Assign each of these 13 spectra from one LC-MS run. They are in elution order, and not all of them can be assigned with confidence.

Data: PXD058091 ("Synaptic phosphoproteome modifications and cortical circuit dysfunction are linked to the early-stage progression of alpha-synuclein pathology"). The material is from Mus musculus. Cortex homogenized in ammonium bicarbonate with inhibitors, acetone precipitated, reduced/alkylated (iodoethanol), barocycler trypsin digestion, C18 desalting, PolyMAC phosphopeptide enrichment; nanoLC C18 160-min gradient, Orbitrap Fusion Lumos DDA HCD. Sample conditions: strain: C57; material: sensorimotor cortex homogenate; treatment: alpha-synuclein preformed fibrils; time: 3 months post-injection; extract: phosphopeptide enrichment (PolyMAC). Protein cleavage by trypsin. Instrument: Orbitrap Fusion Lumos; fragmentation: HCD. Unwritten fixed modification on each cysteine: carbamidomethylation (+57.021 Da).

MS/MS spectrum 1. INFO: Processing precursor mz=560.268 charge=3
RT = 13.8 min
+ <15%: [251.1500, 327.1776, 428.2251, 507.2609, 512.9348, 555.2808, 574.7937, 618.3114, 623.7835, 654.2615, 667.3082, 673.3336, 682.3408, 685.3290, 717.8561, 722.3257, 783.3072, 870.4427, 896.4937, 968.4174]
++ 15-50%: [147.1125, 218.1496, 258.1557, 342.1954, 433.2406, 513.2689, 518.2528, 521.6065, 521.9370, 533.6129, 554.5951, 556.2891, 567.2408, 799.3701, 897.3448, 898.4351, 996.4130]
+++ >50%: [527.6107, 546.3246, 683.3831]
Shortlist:
- RTS(+79.97)TQENVHLSQAK - leaning
- RTST(+79.97)QENVHLSQAK - doubtful
Localization is not certain.
Organism: Mus musculus
Interpreted peaks (first sequence): 147.1125 is y1, 218.1496 is y2, 251.1500 is internal-HL, 258.1557 is b2, 327.1776 is b3-98, 342.1954 is y6^2, 428.2251 is b4-98, 433.2406 is y4, 513.2689 is y9^2, 518.2528 is b9-98^2, 527.6107 is parent-98^3, 546.3246 is y5, 554.5951 is parent-17^3, 556.2891 is b5-98, 567.2408 is b9^2, 574.7937 is b10-98^2, 618.3114 is b11-98^2, 623.7835 is b10^2, 654.2615 is b5, 682.3408 is b12-98^2, 683.3831 is y6, 685.3290 is b6-98, 717.8561 is b13-98^2, 722.3257 is b12-18^2, 783.3072 is b6, 799.3701 is b7-98, 896.4937 is y8, 897.3448 is b7, 898.4351 is b8-98, 968.4174 is a8, 996.4130 is b8

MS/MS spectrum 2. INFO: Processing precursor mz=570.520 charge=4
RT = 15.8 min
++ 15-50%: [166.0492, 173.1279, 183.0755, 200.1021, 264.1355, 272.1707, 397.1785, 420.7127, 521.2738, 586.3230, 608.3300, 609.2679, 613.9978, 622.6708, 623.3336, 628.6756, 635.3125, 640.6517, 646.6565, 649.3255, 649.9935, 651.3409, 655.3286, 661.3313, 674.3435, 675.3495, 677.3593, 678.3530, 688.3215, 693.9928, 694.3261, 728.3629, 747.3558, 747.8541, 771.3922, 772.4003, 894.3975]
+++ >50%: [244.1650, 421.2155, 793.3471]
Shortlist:
- AQGQIRS(+79.97)PTKTHTPSPTS(+79.97)PK - tentative
- AQGQIRSPT(+79.97)KTHTPSPTS(+79.97)PK - doubtful
- AQGQIRS(+79.97)PTKTHTPSPT(+79.97)SPK - doubtful
- AQGQIRSPTKT(+79.97)HTPSPTS(+79.97)PK - doubtful
Localization is not certain.
Interpreted peaks (first sequence): 183.0755 is b2-17, 200.1021 is b2, 244.1650 is y2, 397.1785 is y7^2, 609.2679 is y5, 693.9928 is y18^3, 694.3261 is y18^3 13C, 793.3471 is y7, 894.3975 is y8

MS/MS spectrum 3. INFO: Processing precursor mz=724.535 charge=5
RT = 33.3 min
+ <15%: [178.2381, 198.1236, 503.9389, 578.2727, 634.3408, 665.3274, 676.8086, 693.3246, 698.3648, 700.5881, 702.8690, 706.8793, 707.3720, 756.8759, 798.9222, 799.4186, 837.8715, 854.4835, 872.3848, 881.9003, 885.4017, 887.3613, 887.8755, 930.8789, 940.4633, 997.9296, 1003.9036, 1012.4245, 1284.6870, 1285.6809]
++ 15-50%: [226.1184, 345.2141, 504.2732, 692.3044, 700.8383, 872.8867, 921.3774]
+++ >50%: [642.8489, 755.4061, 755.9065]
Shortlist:
- KQHS(+79.97)DPVCPSHAGAGYSYSPQPSRPGSLGTSPTK - doubtful
- KQHSDPVCPS(+79.97)HAGAGYSYSPQPSRPGSLGTSPTK - doubtful
- KQHSDPVCPSHAGAGY(+79.97)SYSPQPSRPGSLGTSPTK - doubtful
Localization is not certain.
Interpreted peaks (first sequence): 198.1236 is internal-PQ-28, 226.1184 is internal-PQ, 345.2141 is y3, 503.9389 is y15^3, 578.2727 is b5-98, 634.3408 is y13-17^2, 642.8489 is y13^2, 698.3648 is y14-17^2, 706.8793 is y14^2, 755.4061 is y15^2, 755.9065 is y15^2 13C, 798.9222 is y16^2, 799.4186 is y16^2 13C, 837.8715 is b16-98^2, 921.3774 is b17-18^2, 1284.6870 is y13, 1285.6809 is y13 13C

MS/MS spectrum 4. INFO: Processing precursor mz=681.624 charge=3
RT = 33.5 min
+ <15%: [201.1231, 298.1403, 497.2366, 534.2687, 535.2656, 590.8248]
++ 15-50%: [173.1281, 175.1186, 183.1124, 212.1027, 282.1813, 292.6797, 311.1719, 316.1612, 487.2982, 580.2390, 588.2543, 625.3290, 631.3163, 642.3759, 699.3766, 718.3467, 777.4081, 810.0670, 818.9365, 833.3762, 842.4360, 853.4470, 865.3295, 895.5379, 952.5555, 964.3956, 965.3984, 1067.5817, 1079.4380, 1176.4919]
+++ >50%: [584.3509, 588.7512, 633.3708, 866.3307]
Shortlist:
- VASVEEGDET(+79.97)LDSPGSQSR - leaning
- VAS(+79.97)VEEGDETLDSPGSQSR - doubtful
Localization is not certain.
Organism: Mus musculus
Interpreted peaks (first sequence): 175.1186 is y1, 316.1612 is y6^2, 534.2687 is y5, 631.3163 is y6, 718.3467 is y7, 833.3762 is y8

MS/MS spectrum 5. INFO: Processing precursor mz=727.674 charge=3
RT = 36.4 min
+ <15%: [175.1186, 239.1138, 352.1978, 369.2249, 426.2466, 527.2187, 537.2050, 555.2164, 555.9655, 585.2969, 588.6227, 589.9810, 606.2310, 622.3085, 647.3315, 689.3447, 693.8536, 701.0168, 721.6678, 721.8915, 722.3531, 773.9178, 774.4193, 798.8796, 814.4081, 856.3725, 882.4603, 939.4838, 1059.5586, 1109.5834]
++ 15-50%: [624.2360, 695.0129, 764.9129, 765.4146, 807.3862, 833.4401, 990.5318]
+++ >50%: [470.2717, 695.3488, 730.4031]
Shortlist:
- SGGDTHS(+79.97)PPRGLGPSIDTPPR - confident
Elemental formula: C88H142N29O34P; Backbone bonds with an ion: 9 of 20; Organism: Mus musculus
Interpreted peaks: 175.1186 is y1, 239.1138 is internal-TH, 352.1978 is y3-17, 369.2249 is y3, 470.2717 is y4, 527.2187 is a6, 537.2050 is b6-18, 555.2164 is b6, 585.2969 is y5, 624.2360 is b7-98, 695.0129 is parent-98^3, 695.3488 is parent-98^3 13C, 721.6678 is parent-18^3, 721.8915 is y14-17^2, 730.4031 is y14^2, 764.9129 is y15-98^2, 765.4146 is y15-98^2 13C, 807.3862 is b17-98^2, 833.4401 is y16-98^2, 856.3725 is b17^2, 882.4603 is y8, 939.4838 is y9, 1109.5834 is y11

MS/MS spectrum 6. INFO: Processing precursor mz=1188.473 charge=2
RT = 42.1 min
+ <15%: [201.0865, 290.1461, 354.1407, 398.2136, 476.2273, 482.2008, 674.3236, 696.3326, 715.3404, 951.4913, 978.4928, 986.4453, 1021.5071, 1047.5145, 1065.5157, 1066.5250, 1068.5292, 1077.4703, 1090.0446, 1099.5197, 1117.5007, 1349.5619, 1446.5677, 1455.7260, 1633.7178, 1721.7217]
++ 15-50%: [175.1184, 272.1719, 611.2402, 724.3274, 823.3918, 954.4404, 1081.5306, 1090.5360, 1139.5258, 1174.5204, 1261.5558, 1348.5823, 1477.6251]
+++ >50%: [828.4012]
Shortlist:
- AEENNSGVESSGYGS(+79.97)PGPTWDR - confident
Elemental formula: C95H139N28O42P; Backbone bonds with an ion: 7 of 21; Organism: Mus musculus
Interpreted peaks: 175.1184 is y1, 201.0865 is b2, 290.1461 is y2, 476.2273 is y3, 674.3236 is y5, 828.4012 is y7, 954.4404 is y9-98, 1117.5007 is y10-98, 1174.5204 is y11-98, 1261.5558 is y12-98, 1348.5823 is y13-98, 1446.5677 is y13, 1477.6251 is y14-98, 1633.7178 is y16-98

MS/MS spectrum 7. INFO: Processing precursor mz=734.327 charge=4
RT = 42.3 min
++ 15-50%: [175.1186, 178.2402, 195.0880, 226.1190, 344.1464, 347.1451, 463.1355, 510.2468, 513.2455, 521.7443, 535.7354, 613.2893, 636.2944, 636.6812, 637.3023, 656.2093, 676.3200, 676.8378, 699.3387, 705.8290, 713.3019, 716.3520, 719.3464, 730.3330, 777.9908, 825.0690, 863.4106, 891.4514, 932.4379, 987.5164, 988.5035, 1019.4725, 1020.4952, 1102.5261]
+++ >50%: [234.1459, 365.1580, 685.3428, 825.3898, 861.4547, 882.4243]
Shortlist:
- HGST(+79.97)PPGDNKDVEDSSVIHYDDAAISK - tentative
- HGS(+79.97)TPPGDNKDVEDSSVIHYDDAAISK - doubtful
Localization is not certain.
Organism: Mus musculus
Interpreted peaks (first sequence): 195.0880 is b2, 234.1459 is y2, 344.1464 is internal-DVE, 365.1580 is b4-98, 463.1355 is b4, 510.2468 is y9^2, 825.3898 is y15^2, 882.4243 is y8, 932.4379 is y17^2

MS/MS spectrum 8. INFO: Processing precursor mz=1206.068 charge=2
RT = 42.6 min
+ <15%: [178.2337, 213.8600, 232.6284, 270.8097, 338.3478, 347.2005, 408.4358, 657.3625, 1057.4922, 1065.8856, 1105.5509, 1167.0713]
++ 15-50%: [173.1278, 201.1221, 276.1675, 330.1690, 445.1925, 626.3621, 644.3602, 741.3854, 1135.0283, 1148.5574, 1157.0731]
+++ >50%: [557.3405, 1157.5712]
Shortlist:
- TVEDLKNNESQWKDS(+79.97)PLATR - fairly confident
Elemental formula: C99H160N29O39P; Backbone bonds with an ion: 6 of 19
Interpreted peaks: 173.1278 is a2, 201.1221 is b2, 276.1675 is y2, 330.1690 is b3, 347.2005 is y3, 445.1925 is b4, 557.3405 is y5, 626.3621 is y6-98, 741.3854 is y7-98, 1157.0731 is parent-98^2, 1157.5712 is parent-98^2 13C

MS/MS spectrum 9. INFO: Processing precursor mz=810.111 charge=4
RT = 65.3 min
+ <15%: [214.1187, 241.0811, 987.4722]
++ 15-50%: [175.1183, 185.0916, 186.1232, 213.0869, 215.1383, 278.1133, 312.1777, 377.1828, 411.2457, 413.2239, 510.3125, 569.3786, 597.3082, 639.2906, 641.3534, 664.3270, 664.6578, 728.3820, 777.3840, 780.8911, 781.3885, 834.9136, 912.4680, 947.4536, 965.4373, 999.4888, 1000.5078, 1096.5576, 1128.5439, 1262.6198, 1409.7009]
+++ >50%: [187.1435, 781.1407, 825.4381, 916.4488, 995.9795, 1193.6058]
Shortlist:
- TLYNVEEEDNTPSTHFS(+79.97)PPSSPSMVVHR - fairly confident
Elemental formula: C136H206N37O51PS; Backbone bonds with an ion: 12 of 27; Organism: Mus musculus
Interpreted peaks: 175.1183 is y1, 185.0916 is internal-PS, 186.1232 is internal-NV-28, 187.1435 is a2, 214.1187 is internal-NV, 215.1383 is b2, 278.1133 is internal-YN, 312.1777 is y2, 377.1828 is internal-YNV, 411.2457 is y3, 413.2239 is y7^2, 510.3125 is y4, 597.3082 is y11^2, 641.3534 is y5, 728.3820 is y6, 825.4381 is y7, 912.4680 is y8, 916.4488 is y17-98^2, 965.4373 is y17^2, 1096.5576 is y10, 1193.6058 is y11, 1262.6198 is y12-98, 1409.7009 is y13-98

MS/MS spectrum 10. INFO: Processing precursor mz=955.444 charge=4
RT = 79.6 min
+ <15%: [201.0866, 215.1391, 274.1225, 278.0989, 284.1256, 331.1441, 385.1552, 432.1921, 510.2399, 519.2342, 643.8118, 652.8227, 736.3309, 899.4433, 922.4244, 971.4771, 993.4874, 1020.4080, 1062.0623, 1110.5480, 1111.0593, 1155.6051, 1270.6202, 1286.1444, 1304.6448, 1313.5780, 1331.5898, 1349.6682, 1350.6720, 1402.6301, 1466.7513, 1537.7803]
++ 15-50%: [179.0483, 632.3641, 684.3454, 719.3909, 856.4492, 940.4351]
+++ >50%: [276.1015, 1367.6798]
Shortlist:
- ELCSGPARS(+79.97)PPVAMETASTGMAAVPDALDHSPSSTLK - leaning
- ELCS(+79.97)GPARSPPVAMETASTGMAAVPDALDHSPSSTLK - doubtful
Localization is not certain.
Organism: Mus musculus
Interpreted peaks (first sequence): 215.1391 is a2, 274.1225 is internal-LC, 284.1256 is internal-PDA, 331.1441 is internal-GMAA, 385.1552 is b3-18, 632.3641 is y6, 652.8227 is b13-98^2, 684.3454 is y13^2, 719.3909 is y7, 856.4492 is y8, 940.4351 is b9-98, 971.4771 is y9, 1020.4080 is b9-18, 1155.6051 is y11, 1270.6202 is y12, 1304.6448 is b13-98, 1313.5780 is b12-18, 1331.5898 is b12, 1349.6682 is y13-18, 1350.6720 is y13-17, 1367.6798 is y13, 1402.6301 is b13, 1466.7513 is y14, 1537.7803 is y15

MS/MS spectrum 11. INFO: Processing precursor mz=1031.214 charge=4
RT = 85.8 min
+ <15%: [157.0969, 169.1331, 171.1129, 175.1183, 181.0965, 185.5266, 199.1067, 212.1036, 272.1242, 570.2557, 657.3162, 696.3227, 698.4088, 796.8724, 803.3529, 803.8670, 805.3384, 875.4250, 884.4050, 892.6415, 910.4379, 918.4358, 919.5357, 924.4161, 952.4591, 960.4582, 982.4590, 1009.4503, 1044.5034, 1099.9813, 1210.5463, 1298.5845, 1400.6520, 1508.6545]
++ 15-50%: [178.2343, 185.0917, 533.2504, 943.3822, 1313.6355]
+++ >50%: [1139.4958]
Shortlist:
- SPSPTLSYYSSGLHNIITQSDTS(+79.97)PPNSAPVSCYPCTR - doubtful
- SPSPTLS(+79.97)YYSSGLHNIITQSDTSPPNSAPVSCYPCTR - doubtful
- SPSPTLSYYS(+79.97)SGLHNIITQSDTSPPNSAPVSCYPCTR - doubtful
- SPSPTLSYYSS(+79.97)GLHNIITQSDTSPPNSAPVSCYPCTR - doubtful
Localization is not certain.
Interpreted peaks (first sequence): 157.0969 is a2, 171.1129 is internal-GL, 175.1183 is y1, 181.0965 is internal-PT-18, 185.0917 is b2, 199.1067 is internal-PT, 212.1036 is internal-PN, 272.1242 is b3, 533.2504 is y4, 570.2557 is y9^2, 696.3227 is y5, 803.3529 is y14^2, 943.3822 is y7, 1009.4503 is y36^4, 1139.4958 is y9, 1210.5463 is y10, 1298.5845 is b24-18^2, 1508.6545 is y13

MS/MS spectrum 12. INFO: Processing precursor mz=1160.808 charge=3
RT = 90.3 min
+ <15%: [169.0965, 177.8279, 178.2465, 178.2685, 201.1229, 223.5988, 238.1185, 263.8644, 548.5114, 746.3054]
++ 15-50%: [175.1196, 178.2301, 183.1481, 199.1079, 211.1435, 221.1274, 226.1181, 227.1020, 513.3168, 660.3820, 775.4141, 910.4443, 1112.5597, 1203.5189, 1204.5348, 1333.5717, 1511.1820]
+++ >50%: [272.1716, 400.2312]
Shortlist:
- TFTPLPEFEQDEDDGEVTEDS(+79.97)DEDFIQPR - leaning
- TFT(+79.97)PLPEFEQDEDDGEVTEDSDEDFIQPR - doubtful
Localization is not certain.
Interpreted peaks (first sequence): 175.1196 is y1, 183.1481 is internal-PL-28, 199.1079 is internal-TP, 201.1229 is internal-VT, 211.1435 is internal-PL, 221.1274 is a2, 226.1181 is internal-QP, 227.1020 is internal-PE, 272.1716 is y2, 400.2312 is y3, 513.3168 is y4, 660.3820 is y5, 746.3054 is internal-PEFEQD, 775.4141 is y6, 1203.5189 is y10-98

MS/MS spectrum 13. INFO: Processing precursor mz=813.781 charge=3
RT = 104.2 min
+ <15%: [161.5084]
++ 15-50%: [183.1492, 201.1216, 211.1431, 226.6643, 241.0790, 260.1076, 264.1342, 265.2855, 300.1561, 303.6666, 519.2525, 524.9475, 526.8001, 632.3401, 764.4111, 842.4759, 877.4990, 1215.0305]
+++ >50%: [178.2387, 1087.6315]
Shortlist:
- (-17.03)-QLQS(+79.97)PLPLPTTLPLLSASIASTK - fairly confident
Elemental formula: C108H184N25O36P; Backbone bonds with an ion: 3 of 22; Organism: Mus musculus
Interpreted peaks: 183.1492 is internal-PL-28, 201.1216 is internal-LS, 211.1431 is internal-PL, 300.1561 is internal-PTT, 519.2525 is b5-98, 632.3401 is b6-98, 764.4111 is y8, 842.4759 is b8-98, 877.4990 is y9, 1087.6315 is y11